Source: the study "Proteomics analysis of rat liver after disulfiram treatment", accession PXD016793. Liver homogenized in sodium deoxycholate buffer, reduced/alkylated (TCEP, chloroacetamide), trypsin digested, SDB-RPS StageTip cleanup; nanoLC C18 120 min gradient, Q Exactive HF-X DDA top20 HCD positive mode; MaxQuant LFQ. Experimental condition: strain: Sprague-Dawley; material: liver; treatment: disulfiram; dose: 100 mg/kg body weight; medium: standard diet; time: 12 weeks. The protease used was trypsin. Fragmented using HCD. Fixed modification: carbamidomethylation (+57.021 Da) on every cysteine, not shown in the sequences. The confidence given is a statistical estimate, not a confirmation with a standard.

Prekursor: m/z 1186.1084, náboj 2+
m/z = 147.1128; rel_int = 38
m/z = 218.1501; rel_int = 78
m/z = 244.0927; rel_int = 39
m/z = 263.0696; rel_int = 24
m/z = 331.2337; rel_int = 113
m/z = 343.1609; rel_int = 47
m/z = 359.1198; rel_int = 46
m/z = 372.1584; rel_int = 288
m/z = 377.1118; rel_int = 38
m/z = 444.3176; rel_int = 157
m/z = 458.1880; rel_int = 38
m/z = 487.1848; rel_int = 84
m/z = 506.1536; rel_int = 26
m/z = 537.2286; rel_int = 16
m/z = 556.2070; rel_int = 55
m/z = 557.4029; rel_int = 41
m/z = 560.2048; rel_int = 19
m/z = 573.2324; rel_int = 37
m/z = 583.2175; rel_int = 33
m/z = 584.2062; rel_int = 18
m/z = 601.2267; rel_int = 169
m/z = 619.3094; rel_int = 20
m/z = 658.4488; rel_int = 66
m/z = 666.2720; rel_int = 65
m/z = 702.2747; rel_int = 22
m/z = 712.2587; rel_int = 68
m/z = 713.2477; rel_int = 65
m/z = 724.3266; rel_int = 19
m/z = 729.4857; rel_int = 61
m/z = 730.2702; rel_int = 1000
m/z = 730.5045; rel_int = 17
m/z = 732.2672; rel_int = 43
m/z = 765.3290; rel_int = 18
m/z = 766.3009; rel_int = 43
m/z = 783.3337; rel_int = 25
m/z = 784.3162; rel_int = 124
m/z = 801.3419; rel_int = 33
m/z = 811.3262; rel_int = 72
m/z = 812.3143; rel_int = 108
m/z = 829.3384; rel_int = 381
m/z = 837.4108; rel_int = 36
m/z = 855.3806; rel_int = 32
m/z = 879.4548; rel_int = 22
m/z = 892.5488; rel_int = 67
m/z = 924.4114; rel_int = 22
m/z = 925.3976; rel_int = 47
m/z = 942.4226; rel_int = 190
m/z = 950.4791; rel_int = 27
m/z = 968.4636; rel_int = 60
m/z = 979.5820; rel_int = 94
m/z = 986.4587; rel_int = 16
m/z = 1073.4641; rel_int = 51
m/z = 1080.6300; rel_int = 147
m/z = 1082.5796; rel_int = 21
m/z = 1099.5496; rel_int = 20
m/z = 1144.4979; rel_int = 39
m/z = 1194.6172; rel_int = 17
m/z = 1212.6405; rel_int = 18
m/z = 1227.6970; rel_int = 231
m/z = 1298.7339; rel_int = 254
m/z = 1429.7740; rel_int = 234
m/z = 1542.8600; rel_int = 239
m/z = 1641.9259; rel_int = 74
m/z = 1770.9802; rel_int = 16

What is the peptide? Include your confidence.
- [Gln->pyro-Glu]-QLM[Oxidation]DNEVLMAFTSYATIILAK (90%)

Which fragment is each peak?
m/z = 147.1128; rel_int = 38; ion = y1
m/z = 218.1501; rel_int = 78; ion = y2
m/z = 244.0927; rel_int = 39; ion = int(NE)
m/z = 263.0696; rel_int = 24; ion = int(M[Oxidation]D)
m/z = 331.2337; rel_int = 113; ion = y3
m/z = 343.1609; rel_int = 47; ion = int(NEV)
m/z = 359.1198; rel_int = 46; ion = int(DNE)
m/z = 372.1584; rel_int = 288; ion = b3
m/z = 377.1118; rel_int = 38; ion = int(M[Oxidation]DN)
m/z = 444.3176; rel_int = 157; ion = y4
m/z = 458.1880; rel_int = 38; ion = int(DNEV)
m/z = 487.1848; rel_int = 84; ion = b4
m/z = 506.1536; rel_int = 26; ion = int(M[Oxidation]DNE)
m/z = 537.2286; rel_int = 16; ion = b5-CH4SO
m/z = 556.2070; rel_int = 55; ion = unknown
m/z = 557.4029; rel_int = 41; ion = y5
m/z = 560.2048; rel_int = 19; ion = unknown
m/z = 573.2324; rel_int = 37; ion = a5
m/z = 583.2175; rel_int = 33; ion = b5-H2O
m/z = 584.2062; rel_int = 18; ion = b5-NH3
m/z = 601.2267; rel_int = 169; ion = b5
m/z = 619.3094; rel_int = 20; ion = unknown
m/z = 658.4488; rel_int = 66; ion = y6
m/z = 666.2720; rel_int = 65; ion = b6-CH4SO
m/z = 702.2747; rel_int = 22; ion = a6
m/z = 712.2587; rel_int = 68; ion = b6-H2O
m/z = 713.2477; rel_int = 65; ion = b6-NH3
m/z = 724.3266; rel_int = 19; ion = unknown
m/z = 729.4857; rel_int = 61; ion = y7
m/z = 730.2702; rel_int = 1000; ion = b6
m/z = 730.5045; rel_int = 17; ion = unknown
m/z = 732.2672; rel_int = 43; ion = unknown
m/z = 765.3290; rel_int = 18; ion = unknown
m/z = 766.3009; rel_int = 43; ion = unknown
m/z = 783.3337; rel_int = 25; ion = unknown
m/z = 784.3162; rel_int = 124; ion = unknown
m/z = 801.3419; rel_int = 33; ion = a7
m/z = 811.3262; rel_int = 72; ion = b7-H2O
m/z = 812.3143; rel_int = 108; ion = b7-NH3
m/z = 829.3384; rel_int = 381; ion = b7
m/z = 837.4108; rel_int = 36; ion = unknown
m/z = 855.3806; rel_int = 32; ion = unknown
m/z = 879.4548; rel_int = 22; ion = unknown
m/z = 892.5488; rel_int = 67; ion = y8
m/z = 924.4114; rel_int = 22; ion = b8-H2O
m/z = 925.3976; rel_int = 47; ion = b8-NH3
m/z = 942.4226; rel_int = 190; ion = b8
m/z = 950.4791; rel_int = 27; ion = unknown
m/z = 968.4636; rel_int = 60; ion = unknown
m/z = 979.5820; rel_int = 94; ion = y9
m/z = 986.4587; rel_int = 16; ion = unknown
m/z = 1073.4641; rel_int = 51; ion = b9
m/z = 1080.6300; rel_int = 147; ion = y10
m/z = 1082.5796; rel_int = 21; ion = unknown
m/z = 1099.5496; rel_int = 20; ion = unknown
m/z = 1144.4979; rel_int = 39; ion = b10
m/z = 1194.6172; rel_int = 17; ion = unknown
m/z = 1212.6405; rel_int = 18; ion = unknown
m/z = 1227.6970; rel_int = 231; ion = y11
m/z = 1298.7339; rel_int = 254; ion = y12
m/z = 1429.7740; rel_int = 234; ion = y13
m/z = 1542.8600; rel_int = 239; ion = y14
m/z = 1641.9259; rel_int = 74; ion = y15
m/z = 1770.9802; rel_int = 16; ion = y16

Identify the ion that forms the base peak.
The signal at m/z 730.2702 is annotated b6: the first 6 residues (QLMDNE), charge 1+.

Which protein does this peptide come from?
Microsomal glutathione S-transferase 1 (Mgst1, P08011), residues 6 to 26.

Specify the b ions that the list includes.
b3, b4, b5, b6, b7, b8, b9 and b10.

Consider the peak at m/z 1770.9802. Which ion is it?
You are looking at y16 at m/z 1770.9802, which corresponds to the last 16 residues (EVLMAFTSYATIILAK), charge 1+.